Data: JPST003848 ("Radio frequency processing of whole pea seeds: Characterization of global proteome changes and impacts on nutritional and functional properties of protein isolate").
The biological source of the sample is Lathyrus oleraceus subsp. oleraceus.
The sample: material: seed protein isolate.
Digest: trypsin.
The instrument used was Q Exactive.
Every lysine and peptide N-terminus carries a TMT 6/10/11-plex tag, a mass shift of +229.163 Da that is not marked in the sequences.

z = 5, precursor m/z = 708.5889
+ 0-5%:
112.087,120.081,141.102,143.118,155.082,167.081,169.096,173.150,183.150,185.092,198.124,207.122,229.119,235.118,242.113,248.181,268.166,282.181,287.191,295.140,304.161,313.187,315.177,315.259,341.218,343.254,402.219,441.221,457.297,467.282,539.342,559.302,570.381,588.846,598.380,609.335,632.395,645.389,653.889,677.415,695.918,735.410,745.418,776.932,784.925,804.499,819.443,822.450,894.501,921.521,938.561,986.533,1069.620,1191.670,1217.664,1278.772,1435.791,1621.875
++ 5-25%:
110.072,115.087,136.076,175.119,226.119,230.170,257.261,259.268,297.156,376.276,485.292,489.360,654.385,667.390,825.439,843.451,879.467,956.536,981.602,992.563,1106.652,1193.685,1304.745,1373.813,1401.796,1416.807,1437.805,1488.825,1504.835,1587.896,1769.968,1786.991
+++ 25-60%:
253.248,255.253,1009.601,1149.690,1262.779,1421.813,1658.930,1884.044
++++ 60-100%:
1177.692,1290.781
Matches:
- GDRLPLGAPALMM(+15.99)SPQAVSPGLVRPDLLHER | leaning
- GDRLPLGAPALM(+15.99)MSPQAVSPGLVRPDLLHER | doubtful
Source protein: Oil body-associated protein 2A (KIW84_015179, A0A9D5BQ22) | Neutral mass: 3537.908 Da
Interpreted peaks for the leading candidate: immonium H 110.072; immonium R-NH3 112.087; internal AP-CO 141.102; internal PG 155.082; internal SP-H2O 167.081; internal AP 169.096; y1 175.119; internal SP 185.092; internal PQ-CO 198.124; internal PQ 226.119; internal DL 229.119; cleaved tag 230.170; internal SPG 242.113; internal PLG 268.166; internal PAL 282.181; b1 287.191; internal PQA 297.156; y2 304.161; b2 402.219; y3 441.221; y5 667.390; b13^2 784.925; b14-H2O^2 819.443; y7 879.467; b7 938.561; a8 981.602; b8-NH3 992.563; b8 1009.601; b9 1106.652; a10 1149.690; b10 1177.692; a11 1262.779; b11 1290.781; y11 1304.745; y12 1401.796; b12 1421.813; y13 1488.825; y14 1587.896; y15 1658.930; y16-NH3 1769.968; y16 1786.991; y17 1884.044